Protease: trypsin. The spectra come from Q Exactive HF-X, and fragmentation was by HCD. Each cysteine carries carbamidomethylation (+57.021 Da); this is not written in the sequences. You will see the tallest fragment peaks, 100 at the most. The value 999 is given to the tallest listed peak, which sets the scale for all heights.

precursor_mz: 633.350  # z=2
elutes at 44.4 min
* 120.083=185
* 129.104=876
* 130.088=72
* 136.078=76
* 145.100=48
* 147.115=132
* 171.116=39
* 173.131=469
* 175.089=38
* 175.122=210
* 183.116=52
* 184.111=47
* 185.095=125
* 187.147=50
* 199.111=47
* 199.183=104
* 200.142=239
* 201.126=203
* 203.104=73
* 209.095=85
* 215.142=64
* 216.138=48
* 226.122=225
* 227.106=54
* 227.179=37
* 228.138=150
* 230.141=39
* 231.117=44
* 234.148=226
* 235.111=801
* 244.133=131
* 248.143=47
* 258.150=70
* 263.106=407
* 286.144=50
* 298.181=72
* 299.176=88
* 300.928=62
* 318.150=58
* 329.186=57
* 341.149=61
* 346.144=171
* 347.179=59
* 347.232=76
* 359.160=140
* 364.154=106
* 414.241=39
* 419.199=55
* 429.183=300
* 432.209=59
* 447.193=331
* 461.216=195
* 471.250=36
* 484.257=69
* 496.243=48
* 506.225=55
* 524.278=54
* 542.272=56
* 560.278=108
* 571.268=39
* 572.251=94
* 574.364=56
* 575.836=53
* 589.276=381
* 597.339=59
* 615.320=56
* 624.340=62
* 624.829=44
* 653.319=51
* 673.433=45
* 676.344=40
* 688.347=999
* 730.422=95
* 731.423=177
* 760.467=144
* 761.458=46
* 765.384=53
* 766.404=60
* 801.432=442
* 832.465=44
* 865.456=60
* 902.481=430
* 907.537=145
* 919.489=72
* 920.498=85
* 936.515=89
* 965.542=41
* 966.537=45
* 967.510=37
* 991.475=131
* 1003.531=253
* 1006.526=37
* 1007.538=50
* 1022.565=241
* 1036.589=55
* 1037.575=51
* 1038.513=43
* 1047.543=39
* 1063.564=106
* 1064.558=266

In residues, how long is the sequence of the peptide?
11 residues long.

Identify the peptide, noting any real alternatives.
DKDFSVNIISK - 99%

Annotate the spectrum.
* 120.083 = immonium F
* 129.104 = y1-H2O
* 130.088 = y1-NH3
* 147.115 = y1
* 216.138 = a2
* 226.122 = b2-H2O
* 227.106 = b2-NH3
* 234.148 = y2
* 244.133 = b2
* 341.149 = b3-H2O
* 347.232 = y3
* 359.160 = b3
* 574.364 = y5
* 575.836 = y10 2+
* 624.340 = precursor-H2O 2+
* 624.829 = precursor-NH3 2+
* 673.433 = y6
* 760.467 = y7
* 907.537 = y8
* 1022.565 = y9
Likely also present: DFTTIVQNGDR, 2+, precursor 633.32. Ions: y1 175.122, b2 263.106, b3 364.154, y4 461.216, y5 589.276, y6 688.347, y7 801.432, y8 902.481, y9 1003.531